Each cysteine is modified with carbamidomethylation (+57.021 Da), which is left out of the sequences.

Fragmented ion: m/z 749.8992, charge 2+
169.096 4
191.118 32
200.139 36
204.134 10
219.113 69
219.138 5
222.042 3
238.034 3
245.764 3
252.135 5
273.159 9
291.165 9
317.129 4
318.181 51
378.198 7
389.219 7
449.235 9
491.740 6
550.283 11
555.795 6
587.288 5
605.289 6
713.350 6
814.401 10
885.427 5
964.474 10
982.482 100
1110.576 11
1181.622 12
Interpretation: AFVAKPATYTASSGK
Chance of being right: 0.99
Mods: none; Molecular formula: C68H107N17O21; Calculated mass: 1497.7827 Da; Intensity explained: 94%; Cleavages seen: 12 of 14; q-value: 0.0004; Source protein: 2-methylaconitate cis-trans isomerase PrpF (Rmet_1584, Q1LN09); Protein positions: 281-295; Stretches of unproven order: A1-F2, G14-K15
Fragment matches:
y10 982.482
b2 219.113
b3 318.181
internal AK 200.139
a2 191.118
y12 1181.622
y6 550.283
y11 1110.576
y10-H2O 964.474
y2 204.134
y8 814.401
y3-H2O 273.159
y3 291.165
y5 449.235
b4 389.219
y4 378.198
y11++ 555.795
internal PATYTA 605.289
y10++ 491.740
y7 713.350
y9 885.427
internal PA 169.096

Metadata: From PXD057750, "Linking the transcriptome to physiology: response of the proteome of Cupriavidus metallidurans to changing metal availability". This one is from Cupriavidus metallidurans CH34. Digestion: trypsin. The instrument in this experiment was Orbitrap Exploris 480; ions were fragmented by HCD.